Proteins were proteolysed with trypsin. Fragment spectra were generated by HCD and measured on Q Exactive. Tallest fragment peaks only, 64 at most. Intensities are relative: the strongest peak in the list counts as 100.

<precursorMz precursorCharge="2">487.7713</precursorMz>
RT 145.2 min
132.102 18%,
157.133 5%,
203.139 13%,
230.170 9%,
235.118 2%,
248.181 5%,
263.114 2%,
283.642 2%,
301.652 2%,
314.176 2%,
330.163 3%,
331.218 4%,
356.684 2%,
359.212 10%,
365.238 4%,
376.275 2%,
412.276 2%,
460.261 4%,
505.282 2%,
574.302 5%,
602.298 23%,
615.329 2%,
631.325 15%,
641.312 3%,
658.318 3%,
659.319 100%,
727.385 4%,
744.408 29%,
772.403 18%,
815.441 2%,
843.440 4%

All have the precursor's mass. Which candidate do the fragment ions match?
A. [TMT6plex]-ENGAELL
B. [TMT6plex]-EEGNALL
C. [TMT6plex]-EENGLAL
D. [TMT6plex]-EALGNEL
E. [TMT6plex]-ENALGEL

The answer is C. Ion matches (b and y): 3 for A, 4 for B, 7 for C, 3 for D and 3 for E.

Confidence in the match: very strong, 98%
Peak assignments: 132.10 = y1; 203.14 = y2; 230.17 = cleaved tag; 331.22 = a1; 359.21 = b1; 460.26 = a2; 574.30 = a3; 602.30 = b3; 631.33 = a4; 641.31 = b4-18; 659.32 = b4; 744.41 = a5; 772.40 = b5; 815.44 = a6; 843.44 = b6